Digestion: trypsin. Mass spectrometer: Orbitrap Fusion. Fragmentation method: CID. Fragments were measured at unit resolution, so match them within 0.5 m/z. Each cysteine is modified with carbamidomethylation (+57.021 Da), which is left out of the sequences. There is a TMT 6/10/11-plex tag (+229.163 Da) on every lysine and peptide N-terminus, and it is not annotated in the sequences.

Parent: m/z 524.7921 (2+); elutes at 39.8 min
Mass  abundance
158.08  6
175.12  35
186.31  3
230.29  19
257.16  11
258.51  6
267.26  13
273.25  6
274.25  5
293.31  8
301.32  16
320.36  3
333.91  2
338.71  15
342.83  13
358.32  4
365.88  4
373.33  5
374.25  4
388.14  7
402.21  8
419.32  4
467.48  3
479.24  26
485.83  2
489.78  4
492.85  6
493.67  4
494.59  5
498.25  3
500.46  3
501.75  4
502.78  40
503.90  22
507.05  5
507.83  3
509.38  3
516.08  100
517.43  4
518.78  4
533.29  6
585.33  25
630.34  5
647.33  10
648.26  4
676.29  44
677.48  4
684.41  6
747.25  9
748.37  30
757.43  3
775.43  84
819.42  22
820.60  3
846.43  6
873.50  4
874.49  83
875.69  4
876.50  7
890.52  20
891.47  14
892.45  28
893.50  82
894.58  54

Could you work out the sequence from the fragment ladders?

The precursor's neutral mass is 1047.570 Da, given m/z 524.7921 and charge 2+.

y series, read from the C-terminus, beginning at water plus a proton (19.018):
y1 175.12: +156.10 = R
y3 373.33: +198.21 = a gap, perhaps P + T, or V + V
y4 533.29: +159.96 = C(+57.02)
y5 647.33: +114.04 = N
y6 748.37: +101.04 = T
Gap from the last y ion to MH+: 300.21 = A with the terminal +229.16

With a proton (1.007) as the starting point, the b ladder from the N-terminus reads:
b1 301.32: +300.31 = A with the terminal +229.16
b2 402.21: +100.89 = T
b4 676.29: +274.08 = a gap, perhaps C(+57.02) + N, or H + H
b5 775.43: +99.14 = V
b6 874.49: +99.06 = V
Difference between MH+ less water and the last b ion: 156.08 = R

With a calculated mass of 1047.570 Da, ATNCVVR is the matched peptide.

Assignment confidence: 0.99
Matched peaks: y1-17 158.08, y1 175.12, y2-17 257.16, y4^2 267.26, a1 273.25, b1 301.32, y3 373.33, b2 402.21, b3-18 498.25, parent-18^2 516.08, y4 533.29, y5-17 630.34, y5 647.33, y5 iso1 648.26, b4 676.29, b4 iso1 677.48, y6 748.37, b5-18 757.43, b5 775.43, a6 846.43, b6 874.49, b6 iso1 875.69